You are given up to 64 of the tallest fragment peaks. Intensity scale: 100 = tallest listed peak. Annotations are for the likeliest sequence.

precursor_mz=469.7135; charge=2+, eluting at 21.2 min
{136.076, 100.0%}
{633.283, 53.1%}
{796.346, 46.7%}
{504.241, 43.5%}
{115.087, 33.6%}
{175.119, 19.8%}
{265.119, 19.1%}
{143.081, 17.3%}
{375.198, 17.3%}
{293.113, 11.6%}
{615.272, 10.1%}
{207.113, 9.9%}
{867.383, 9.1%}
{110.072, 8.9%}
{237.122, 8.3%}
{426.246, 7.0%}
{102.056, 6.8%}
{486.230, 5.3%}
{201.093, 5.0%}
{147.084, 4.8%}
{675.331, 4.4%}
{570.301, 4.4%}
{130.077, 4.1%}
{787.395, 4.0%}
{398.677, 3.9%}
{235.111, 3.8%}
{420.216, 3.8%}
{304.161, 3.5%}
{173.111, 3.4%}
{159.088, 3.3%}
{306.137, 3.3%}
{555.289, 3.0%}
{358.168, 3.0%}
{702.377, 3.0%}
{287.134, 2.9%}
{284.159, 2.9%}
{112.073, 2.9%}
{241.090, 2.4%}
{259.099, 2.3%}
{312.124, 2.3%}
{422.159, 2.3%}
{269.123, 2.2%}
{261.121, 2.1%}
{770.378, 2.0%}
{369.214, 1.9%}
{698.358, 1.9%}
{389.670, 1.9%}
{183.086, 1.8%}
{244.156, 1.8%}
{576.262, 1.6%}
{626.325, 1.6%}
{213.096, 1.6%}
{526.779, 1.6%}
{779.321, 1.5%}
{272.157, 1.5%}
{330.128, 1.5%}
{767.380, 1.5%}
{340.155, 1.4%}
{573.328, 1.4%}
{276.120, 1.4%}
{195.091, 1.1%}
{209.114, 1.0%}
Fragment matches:
Imm-E 102.056
a(2) 115.087
Imm-Y 136.076
b(2) 143.081
y(1) 175.119
YE-CO internal 265.119
y(2)-NH3 287.134
YE internal 293.113
y(2) 304.161
EEA internal 330.128
y(3)-NH3 358.168
y(3) 375.198
y(6)-H2O²⁺ 389.670
y(6)²⁺ 398.677
YEE internal 422.159
y(4)-H2O 486.230
y(4) 504.241
y(5)-H2O 615.272
y(5) 633.283
y(6)-NH3 779.321
y(6) 796.346
y(7) 867.383
Call: AAYEEAER
Probability correct: 99%
Mods: none
Formula: C39H59N11O16
Monoisotopic mass: 937.4141 Da
Intensity explained: 77%
Bond coverage: 7 of 7
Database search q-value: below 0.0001
Species: Gallus gallus
Measured neutral mass: 937.412 Da
Order not fixed by the main ion series: none

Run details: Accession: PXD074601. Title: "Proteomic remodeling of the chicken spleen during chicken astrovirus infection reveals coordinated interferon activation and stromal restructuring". The sample was prepared from Gallus gallus. Sample details: strain: specific-pathogen-free White Leghorn; material: spleen; time: 4 days post-infection. Protease: trypsin. The peptides were measured on Q Exactive.